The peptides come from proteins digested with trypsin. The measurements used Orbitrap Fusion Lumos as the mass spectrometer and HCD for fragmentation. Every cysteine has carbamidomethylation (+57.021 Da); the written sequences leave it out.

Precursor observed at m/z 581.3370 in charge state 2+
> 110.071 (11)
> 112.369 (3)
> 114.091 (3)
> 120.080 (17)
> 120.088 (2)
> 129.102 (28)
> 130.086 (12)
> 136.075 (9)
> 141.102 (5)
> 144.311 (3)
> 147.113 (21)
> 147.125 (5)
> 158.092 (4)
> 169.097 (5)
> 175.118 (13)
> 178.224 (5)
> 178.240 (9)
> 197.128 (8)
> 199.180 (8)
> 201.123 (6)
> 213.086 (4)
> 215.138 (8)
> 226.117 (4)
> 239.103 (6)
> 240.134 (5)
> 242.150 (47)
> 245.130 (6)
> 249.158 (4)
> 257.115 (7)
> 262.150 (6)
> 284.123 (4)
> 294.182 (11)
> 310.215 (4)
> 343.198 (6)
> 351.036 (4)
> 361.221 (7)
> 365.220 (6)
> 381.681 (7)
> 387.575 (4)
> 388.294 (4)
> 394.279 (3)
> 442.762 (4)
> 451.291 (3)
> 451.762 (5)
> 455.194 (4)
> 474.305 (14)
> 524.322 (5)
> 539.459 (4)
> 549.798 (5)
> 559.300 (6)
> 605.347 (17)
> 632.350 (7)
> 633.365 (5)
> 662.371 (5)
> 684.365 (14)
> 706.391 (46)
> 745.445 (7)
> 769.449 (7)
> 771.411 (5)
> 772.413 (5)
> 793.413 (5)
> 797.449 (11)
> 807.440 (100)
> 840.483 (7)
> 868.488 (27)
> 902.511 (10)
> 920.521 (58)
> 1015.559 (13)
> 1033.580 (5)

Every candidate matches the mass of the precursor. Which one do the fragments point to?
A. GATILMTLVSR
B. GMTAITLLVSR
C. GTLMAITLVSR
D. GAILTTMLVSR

D. The b and y ion matches total 6 for A, 4 for B, 4 for C and 9 for D.

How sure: 99%
Identified fragments: 175.118 = y1 +R | 262.150 = y2 +S | 361.221 = y3 +V | 474.305 = y4 +L | 605.347 = y5 +M | 706.391 = y6 +T | 807.440 = y7 +T | 920.521 = y8 +L | 242.150 = b3 +GAI | 158.092 = y1-NH3 | 902.511 = y8-H2O | 451.762 = y8-H2O²⁺ | 197.128 = int(LT-H2O) | 215.138 = int(LT) | 245.130 = int(ML)